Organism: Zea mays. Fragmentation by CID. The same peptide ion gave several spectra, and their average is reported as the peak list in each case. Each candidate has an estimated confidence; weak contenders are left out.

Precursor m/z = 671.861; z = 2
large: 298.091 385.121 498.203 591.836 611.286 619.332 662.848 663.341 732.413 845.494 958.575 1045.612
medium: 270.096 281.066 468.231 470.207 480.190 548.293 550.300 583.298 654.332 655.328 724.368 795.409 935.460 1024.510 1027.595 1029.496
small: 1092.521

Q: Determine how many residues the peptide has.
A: It contains 13 residues.

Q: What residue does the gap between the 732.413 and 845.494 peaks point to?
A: gap=113.081; residue=leucine or isoleucine (L/I); residue mass=113.084

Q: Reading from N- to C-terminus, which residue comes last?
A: Lysine (K).

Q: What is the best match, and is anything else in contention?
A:
* C(cam)HSLIIATGATAK (firm)

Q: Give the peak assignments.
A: 548.293 = y(6), 619.332 = y(7), 732.413 = y(8), 845.494 = y(9), 958.575 = y(10), 1045.612 = y(11), 591.836 = y(12)++, 298.091 = b(2), 385.121 = b(3), 498.203 = b(4), 611.286 = b(5), 724.368 = b(6), 795.409 = b(7), 1024.510 = b(10), 1027.595 = y(11)-H2O, 480.190 = b(4)-H2O, 935.460 = b(9)-H2O, 468.231 = b(9)-H2O++, 270.096 = a(2), 470.207 = a(4), 583.298 = a(5), 662.848 = precursor-H2O++, 663.341 = precursor-NH3++

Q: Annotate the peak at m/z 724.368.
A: At m/z 724.368 the ion is b(6), which denotes the first 6 residues (CHSLII), charge 1+.

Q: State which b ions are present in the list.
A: b2, b3, b4, b5, b6, b7 and b10.

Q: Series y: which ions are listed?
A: y6, y7, y8, y9, y10, y11 and y12.